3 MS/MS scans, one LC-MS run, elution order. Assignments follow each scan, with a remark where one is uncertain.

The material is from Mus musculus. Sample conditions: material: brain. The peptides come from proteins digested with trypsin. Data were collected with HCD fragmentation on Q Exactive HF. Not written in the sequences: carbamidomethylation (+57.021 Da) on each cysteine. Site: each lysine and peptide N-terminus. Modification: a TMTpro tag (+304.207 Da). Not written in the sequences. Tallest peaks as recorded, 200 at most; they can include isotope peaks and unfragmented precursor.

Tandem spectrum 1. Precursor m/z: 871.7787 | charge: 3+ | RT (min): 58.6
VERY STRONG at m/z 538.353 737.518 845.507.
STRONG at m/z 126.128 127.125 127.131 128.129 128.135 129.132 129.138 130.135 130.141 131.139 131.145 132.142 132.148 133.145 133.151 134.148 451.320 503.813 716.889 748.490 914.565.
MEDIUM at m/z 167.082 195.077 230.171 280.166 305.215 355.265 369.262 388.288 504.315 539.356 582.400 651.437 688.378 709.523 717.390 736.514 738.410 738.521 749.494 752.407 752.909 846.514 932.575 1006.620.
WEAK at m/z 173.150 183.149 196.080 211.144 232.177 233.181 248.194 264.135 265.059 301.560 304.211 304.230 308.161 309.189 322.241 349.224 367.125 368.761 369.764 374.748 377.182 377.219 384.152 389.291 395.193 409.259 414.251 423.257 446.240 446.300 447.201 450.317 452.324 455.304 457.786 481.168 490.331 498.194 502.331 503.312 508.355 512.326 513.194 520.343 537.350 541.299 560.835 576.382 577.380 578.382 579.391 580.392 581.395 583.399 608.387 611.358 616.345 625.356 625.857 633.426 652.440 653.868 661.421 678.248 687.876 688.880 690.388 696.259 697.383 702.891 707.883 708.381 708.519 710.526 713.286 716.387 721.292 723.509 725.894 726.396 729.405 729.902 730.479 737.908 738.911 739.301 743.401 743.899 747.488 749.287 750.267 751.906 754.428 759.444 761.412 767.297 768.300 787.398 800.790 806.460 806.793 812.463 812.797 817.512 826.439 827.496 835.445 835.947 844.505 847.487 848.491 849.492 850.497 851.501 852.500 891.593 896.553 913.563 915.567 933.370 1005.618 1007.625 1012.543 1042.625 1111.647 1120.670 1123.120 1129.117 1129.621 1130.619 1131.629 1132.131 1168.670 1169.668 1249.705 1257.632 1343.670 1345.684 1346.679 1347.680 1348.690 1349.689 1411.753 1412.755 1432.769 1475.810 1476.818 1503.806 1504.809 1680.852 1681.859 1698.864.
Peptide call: unassigned

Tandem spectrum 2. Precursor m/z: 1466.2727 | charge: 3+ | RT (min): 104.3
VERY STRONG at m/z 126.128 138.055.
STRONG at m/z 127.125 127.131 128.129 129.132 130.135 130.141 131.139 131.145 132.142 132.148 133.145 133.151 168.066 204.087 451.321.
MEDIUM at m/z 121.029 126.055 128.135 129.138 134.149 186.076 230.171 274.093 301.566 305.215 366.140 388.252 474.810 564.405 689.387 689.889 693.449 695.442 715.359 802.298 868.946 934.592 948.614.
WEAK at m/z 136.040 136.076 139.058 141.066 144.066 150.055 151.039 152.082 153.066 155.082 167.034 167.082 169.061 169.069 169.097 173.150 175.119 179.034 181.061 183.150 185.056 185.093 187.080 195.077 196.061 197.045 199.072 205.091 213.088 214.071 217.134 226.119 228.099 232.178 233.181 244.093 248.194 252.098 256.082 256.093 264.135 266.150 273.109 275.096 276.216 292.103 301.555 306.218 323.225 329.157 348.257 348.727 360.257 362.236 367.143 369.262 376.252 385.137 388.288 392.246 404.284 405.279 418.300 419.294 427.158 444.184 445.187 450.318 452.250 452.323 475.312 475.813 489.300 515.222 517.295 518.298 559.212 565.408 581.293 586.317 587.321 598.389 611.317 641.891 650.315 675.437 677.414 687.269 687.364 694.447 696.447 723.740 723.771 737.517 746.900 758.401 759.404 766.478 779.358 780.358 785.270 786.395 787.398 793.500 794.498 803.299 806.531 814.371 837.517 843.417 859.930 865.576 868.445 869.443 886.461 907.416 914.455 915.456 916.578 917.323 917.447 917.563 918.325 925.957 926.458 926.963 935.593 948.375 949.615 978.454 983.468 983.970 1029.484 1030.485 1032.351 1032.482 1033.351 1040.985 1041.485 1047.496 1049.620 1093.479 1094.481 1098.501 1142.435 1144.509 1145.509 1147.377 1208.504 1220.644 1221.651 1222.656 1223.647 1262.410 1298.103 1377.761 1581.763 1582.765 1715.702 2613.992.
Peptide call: M[Oxidation]ES[Phospho]EAGADDS[Phospho]AEEGDLLDDDDNEDRGDDQLELK picked at isotope +1 - confident
Explained intensity: 55%
Bonds covered: 16 of 32
Order taken from the database: S3-A5, G6-L17, N22-E23, R25-D27
Fragment annotation: reporter ion at 126.128, reporter ion at 127.125, reporter ion at 127.131, reporter ion at 128.129, reporter ion at 128.135, reporter ion at 129.132, reporter ion at 129.138, reporter ion at 130.135, reporter ion at 130.141, reporter ion at 131.139, reporter ion at 131.145, reporter ion at 132.142, reporter ion at 132.148, reporter ion at 133.145, reporter ion at 133.151, reporter ion at 134.149, GAD internal at 244.093, intact tag at 305.215, intact tag 13C at 306.218, DRG internal at 329.157, DRGD internal at 444.184, DRGD internal 13C at 445.187, y1 at 451.321, b1 at 452.250, y1 13C at 452.323, NEDR internal at 515.222, b2-CH4SO at 517.295, b2-CH4SO 13C at 518.298, y2 at 564.405, y2 13C at 565.408, b2 at 581.293, b3-H3PO4 at 650.315, y3-H2O at 675.437, y9 2+ at 689.387, y9 2+ 13C at 689.889, y3 at 693.449, y3 13C at 694.447, y10 2+ at 746.900, b4-H3PO4 at 779.358, b4-H3PO4 13C at 780.358, y4 at 806.531, y12-NH3 2+ at 859.930, y12 2+ at 868.445, y12 2+ 13C at 868.946, y12 2+ 13C2 at 869.443, b6-H3PO4 at 907.416, y5-H2O at 916.578, y13-NH3 2+ at 917.447, y5-NH3 at 917.563, y13 2+ at 925.957, y13 2+ 13C at 926.458, y13 2+ 13C2 at 926.963, y5 at 934.592, y5 13C at 935.593, b5 at 948.375, b7-H3PO4 at 978.454, y14 2+ at 983.468, y14 2+ 13C at 983.970, y15 2+ at 1040.985, y15 2+ 13C at 1041.485, y6 at 1049.620, b8-H3PO4 at 1093.479, b8-H3PO4 13C at 1094.481, y16 2+ at 1098.501, b9-H3PO4 at 1208.504, y9 at 1377.761

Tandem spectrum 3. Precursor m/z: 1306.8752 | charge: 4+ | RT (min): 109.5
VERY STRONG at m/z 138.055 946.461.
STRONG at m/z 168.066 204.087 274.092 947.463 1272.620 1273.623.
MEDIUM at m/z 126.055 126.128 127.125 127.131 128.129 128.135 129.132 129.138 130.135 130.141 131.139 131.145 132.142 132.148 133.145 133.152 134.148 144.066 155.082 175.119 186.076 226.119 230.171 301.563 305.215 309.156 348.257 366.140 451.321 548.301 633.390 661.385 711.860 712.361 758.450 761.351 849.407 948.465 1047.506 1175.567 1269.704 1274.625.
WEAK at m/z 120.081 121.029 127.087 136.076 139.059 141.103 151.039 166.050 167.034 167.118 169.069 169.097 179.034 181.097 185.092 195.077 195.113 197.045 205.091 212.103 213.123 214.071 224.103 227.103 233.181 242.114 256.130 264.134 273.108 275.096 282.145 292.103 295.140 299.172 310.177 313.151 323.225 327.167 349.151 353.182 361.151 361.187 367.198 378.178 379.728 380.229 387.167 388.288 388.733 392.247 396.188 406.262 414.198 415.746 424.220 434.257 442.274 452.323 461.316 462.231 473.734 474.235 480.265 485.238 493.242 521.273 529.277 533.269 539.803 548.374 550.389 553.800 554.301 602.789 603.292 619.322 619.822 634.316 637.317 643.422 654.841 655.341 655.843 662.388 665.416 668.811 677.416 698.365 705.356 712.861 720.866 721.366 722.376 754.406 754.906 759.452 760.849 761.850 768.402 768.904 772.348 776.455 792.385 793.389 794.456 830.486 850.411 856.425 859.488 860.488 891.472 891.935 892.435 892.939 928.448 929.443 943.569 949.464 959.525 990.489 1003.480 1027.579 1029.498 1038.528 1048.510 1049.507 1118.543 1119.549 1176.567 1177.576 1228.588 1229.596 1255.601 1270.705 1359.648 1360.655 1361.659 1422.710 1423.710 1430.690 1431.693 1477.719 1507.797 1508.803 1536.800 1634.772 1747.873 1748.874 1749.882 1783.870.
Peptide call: no reliable match